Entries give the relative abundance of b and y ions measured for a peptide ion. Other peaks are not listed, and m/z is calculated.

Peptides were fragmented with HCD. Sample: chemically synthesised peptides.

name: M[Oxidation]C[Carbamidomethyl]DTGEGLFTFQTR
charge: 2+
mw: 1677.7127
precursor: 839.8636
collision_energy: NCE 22
productMz: [175.119, 276.167, 308.073, 404.225, 423.100, 524.148, 551.294, 581.169, 652.341, 710.212, 766.346, 767.233, 799.410, 880.318, 912.494, 969.515, 1027.386, 1098.558, 1128.434, 1155.579, 1256.627, 1275.502, 1371.654, 1403.561, 1504.608, 1531.685]
rel_int: [12, 21, 41, 38, 31, 38, 44, 11, 80, 41, 5, 11, 100, 36, 20, 98, 24, 22, 12, 64, 39, 11, 44, 7, 5, 5]
assignment: ["y1", "y2", "b2", "y3", "b3", "b4", "y4", "b5", "y5", "b6", "y13^2+", "b7", "y6", "b8", "y7", "y8", "b9", "y9", "b10", "y10", "y11", "b11", "y12", "b12", "b13", "y13"]

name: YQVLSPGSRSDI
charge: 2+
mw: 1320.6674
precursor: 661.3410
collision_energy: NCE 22
productMz: [292.129, 366.188, 391.198, 409.704, 490.262, 504.282, 515.780, 538.280, 579.809, 591.314, 595.794, 634.315, 731.368, 818.400, 931.484, 1030.553]
rel_int: [100, 1, 67, 2, 2, 27, 4, 2, 4, 29, 9, 3, 85, 67, 52, 53]
assignment: ["b2", "y7^2+", "b3", "y8^2+", "y4", "b4", "y10^2+", "b10^2+", "y11^2+", "b5", "b11^2+", "y6", "y7", "y8", "y9", "y10"]

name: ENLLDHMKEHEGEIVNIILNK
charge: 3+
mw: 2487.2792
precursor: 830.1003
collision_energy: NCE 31
productMz: [147.113, 244.093, 261.156, 357.177, 374.240, 470.261, 487.324, 585.288, 600.408, 624.296, 688.817, 689.888, 714.451, 717.328, 722.347, 754.409, 781.849, 813.519, 838.391, 853.387, 883.977, 887.925, 926.603, 944.947, 952.507, 981.482, 1001.489, 1010.020, 1055.646, 1058.031, 1066.562, 1112.667, 1114.573, 1123.104, 1241.710, 1378.769]
rel_int: [37, 74, 100, 47, 72, 3, 26, 8, 9, 24, 32, 12, 24, 12, 13, 3, 36, 28, 39, 8, 11, 32, 17, 84, 28, 3, 80, 33, 7, 34, 16, 36, 13, 4, 18, 3]
assignment: ["y1", "b2", "y2", "b3", "y3", "b4", "y4", "b5", "y5", "b10^2+", "b11^2+", "y12^2+", "y6", "b12^2+", "b6", "y13^2+", "b13^2+", "y7", "b14^2+", "b7", "y15^2+", "b15^2+", "y8", "b16^2+", "y16^2+", "b8", "b17^2+", "y17^2+", "y9", "b18^2+", "y18^2+", "y10", "b19^2+", "y19^2+", "y11", "y12"]

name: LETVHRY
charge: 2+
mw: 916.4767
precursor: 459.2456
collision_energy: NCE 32
productMz: [182.081, 243.134, 287.658, 338.182, 344.182, 368.709, 402.704, 475.241, 574.310, 675.357, 804.400]
rel_int: [18, 30, 5, 30, 8, 2, 6, 46, 26, 100, 44]
assignment: ["y1", "b2", "y4^2+", "y2", "b3", "b6^2+", "y6^2+", "y3", "y4", "y5", "y6"]

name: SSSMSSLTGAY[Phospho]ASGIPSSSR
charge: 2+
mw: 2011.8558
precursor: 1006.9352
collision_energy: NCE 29
productMz: [175.119, 262.103, 349.183, 393.144, 436.215, 480.176, 533.268, 646.352, 703.373, 781.340, 790.405, 861.442, 909.398, 1104.472, 1175.509, 1232.531, 1333.578, 1446.662, 1480.603, 1533.694, 1620.727]
rel_int: [1, 2, 2, 2, 4, 1, 100, 1, 9, 4, 11, 14, 1, 15, 8, 40, 35, 6, 2, 6, 5]
assignment: ["y1", "b3", "y3", "b4", "y4", "b5", "y5", "y6", "y7", "b8", "y8", "y9", "b10", "y10", "y11", "y12", "y13", "y14", "b15", "y15", "y16"]

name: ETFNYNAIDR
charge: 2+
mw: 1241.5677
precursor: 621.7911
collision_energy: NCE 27
productMz: [175.119, 231.098, 290.146, 376.190, 378.166, 403.230, 433.212, 474.267, 492.209, 506.746, 557.270, 588.310, 655.272, 751.373, 840.352, 865.416, 1012.485, 1113.532]
rel_int: [18, 18, 34, 1, 3, 27, 3, 47, 4, 12, 3, 100, 4, 83, 1, 82, 57, 2]
assignment: ["y1", "b2", "y2", "y6^2+", "b3", "y3", "y7^2+", "y4", "b4", "y8^2+", "y9^2+", "y5", "b5", "y6", "b7", "y7", "y8", "y9"]